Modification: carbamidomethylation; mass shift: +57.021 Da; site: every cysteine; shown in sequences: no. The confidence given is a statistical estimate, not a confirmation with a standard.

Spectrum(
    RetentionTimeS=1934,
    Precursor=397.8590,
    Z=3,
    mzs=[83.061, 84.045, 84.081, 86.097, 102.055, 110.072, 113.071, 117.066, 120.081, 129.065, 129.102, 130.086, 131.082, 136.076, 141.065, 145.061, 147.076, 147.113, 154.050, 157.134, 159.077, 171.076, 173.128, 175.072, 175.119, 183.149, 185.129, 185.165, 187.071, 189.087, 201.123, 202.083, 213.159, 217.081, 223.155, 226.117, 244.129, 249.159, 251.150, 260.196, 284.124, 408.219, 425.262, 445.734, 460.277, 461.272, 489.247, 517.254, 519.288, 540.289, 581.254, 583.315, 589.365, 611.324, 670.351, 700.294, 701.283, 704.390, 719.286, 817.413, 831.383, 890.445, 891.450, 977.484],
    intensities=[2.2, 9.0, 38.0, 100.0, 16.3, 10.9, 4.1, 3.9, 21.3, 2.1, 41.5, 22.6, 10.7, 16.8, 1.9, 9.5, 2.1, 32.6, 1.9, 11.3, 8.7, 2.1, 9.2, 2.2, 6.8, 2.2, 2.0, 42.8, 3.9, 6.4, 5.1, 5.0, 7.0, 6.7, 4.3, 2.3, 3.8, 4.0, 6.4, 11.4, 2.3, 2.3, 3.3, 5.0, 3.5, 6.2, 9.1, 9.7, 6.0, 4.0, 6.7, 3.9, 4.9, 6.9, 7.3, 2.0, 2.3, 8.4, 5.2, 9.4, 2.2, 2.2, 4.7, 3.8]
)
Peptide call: ASSEFSHEAVK (99%)
PTMs: none
Formula: C51H78N14O19
Monoisotopic mass: 1190.5568 Da
Error: -1.3 ppm
Matched intensity: 39%
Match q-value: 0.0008
Specificity: one end was not made by the enzyme
Order taken from the database: A1-S2, S3-E4, H7-V10
Fragment matches: 84.045 (E-H2O immonium), 84.081 (K-NH3 immonium), 102.055 (E immonium), 110.072 (H immonium), 120.081 (F immonium), 129.102 (y1-H2O), 130.086 (y1-NH3), 131.082 (a2), 141.065 (b2-H2O), 147.113 (y1), 159.077 (b2), 517.254 (y9++), 583.315 (y5), 670.351 (y6), 817.413 (y7)

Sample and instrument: Enzymatic digestion was performed using trypsin. Analysis was carried out on Q Exactive Plus.